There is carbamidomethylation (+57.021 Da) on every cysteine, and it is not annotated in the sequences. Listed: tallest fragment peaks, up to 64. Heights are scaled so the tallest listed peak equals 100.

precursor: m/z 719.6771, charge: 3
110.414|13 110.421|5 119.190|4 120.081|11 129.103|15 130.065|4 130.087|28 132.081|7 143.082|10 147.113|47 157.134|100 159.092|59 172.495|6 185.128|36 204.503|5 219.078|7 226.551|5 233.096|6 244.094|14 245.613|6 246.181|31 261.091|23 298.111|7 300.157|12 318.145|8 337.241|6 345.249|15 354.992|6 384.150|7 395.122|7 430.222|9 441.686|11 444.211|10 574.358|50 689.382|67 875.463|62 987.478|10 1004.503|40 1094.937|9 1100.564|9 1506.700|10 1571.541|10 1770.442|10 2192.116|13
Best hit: AIDQASFTTSMEWDTQVVK
Conf.: very strong
Calculated monoisotopic mass: 2156.0096 Da; Precursor mass error: -0.1 ppm; Matched intensity: 78%; Cleavages seen: 9 of 18; Taxon: Homo sapiens; Precursor neutral mass: 2156.009 Da; Stretches of unproven order: A1-I2, Q4-M11, T15-Q16
Annotation:
157.134 a2
689.382 y6
875.463 y7
159.092 immonium W
574.358 y5
147.113 y1
1004.503 y8
185.128 b2
246.181 y2
130.087 y1-NH3
261.091 int ME
129.103 y1-H2O
345.249 y3
244.094 int DQ
300.157 b3
120.081 immonium F
444.211 int DTQV
987.478 y8-NH3
219.078 int SM
233.096 int ME-CO

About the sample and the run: Biological source: Homo sapiens. The peptides come from proteins digested with trypsin. The method of fragmentation was HCD.